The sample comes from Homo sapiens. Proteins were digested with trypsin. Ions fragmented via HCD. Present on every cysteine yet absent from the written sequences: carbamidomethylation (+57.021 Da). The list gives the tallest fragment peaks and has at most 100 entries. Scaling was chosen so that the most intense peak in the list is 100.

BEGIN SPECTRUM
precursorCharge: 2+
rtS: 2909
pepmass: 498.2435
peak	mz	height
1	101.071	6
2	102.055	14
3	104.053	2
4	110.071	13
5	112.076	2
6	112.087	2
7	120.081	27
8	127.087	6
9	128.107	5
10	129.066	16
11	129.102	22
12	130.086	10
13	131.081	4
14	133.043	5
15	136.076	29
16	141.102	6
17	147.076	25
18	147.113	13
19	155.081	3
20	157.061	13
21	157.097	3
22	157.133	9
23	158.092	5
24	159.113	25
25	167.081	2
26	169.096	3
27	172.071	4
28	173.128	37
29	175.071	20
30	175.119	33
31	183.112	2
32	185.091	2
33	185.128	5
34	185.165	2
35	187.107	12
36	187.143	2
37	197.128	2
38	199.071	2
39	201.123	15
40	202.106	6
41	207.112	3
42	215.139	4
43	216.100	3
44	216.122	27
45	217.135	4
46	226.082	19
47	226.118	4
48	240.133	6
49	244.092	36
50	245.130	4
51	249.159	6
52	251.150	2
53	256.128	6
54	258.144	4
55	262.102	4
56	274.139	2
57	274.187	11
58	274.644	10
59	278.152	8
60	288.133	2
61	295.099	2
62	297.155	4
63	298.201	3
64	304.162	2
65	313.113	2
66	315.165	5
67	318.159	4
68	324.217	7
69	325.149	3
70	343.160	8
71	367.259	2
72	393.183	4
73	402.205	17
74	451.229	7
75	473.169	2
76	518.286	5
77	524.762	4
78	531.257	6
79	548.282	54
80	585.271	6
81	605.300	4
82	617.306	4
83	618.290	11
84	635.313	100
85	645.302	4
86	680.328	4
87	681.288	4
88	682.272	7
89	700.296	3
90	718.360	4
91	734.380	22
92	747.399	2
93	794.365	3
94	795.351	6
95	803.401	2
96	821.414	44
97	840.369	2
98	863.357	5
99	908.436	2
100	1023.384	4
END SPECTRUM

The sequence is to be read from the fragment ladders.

For the precursor at m/z 498.2435 in charge state 2+, the neutral mass is 994.472 Da.

In the y series, reading runs from the C-terminus and begins at water plus a proton (19.018):
y1 175.119: +156.101 = R
y2 304.162: +129.043 = E
y3 451.229: +147.067 = F
y4 548.282: +97.053 = P
y5 635.313: +87.031 = S
y6 734.380: +99.067 = V
y7 821.414: +87.034 = S
y8 908.436: +87.022 = S
Interval from the last y ion to the full peptide (MH+): 87.04 = S

Start at 1.007 (a proton) and follow the b series from the N-terminus:
b2 175.071: +174.064 = tentatively S + S
b3 262.102: +87.031 = S

The matched peptide reads SSSVSPFER and has a calculated mass of 994.472 Da.

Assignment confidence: confident
Assigned peaks:
mz,ion
635.313,y5
548.282,y4
821.414,y7
244.092,b3-H2O
175.119,y1
120.081,F immonium
147.076,a2
159.113,internal-SV-CO
734.380,y6
175.071,b2
402.205,y7-H2O++
102.055,E immonium
157.061,b2-H2O
187.107,internal-SV
618.290,y5-NH3
274.644,y4++
343.160,b4-H2O
451.229,y3
256.128,internal-SSV-H2O
531.257,y4-NH3
158.092,y1-NH3
318.159,y5++
262.102,b3
245.130,internal-PF
217.135,internal-PF-CO
617.306,y5-H2O
169.096,internal-SV-H2O
157.097,internal-SP-CO
112.087,R-NH3 immonium
167.081,internal-SP-H2O
908.436,y8
274.139,internal-SSV
185.091,internal-SP
304.162,y2
803.401,y7-H2O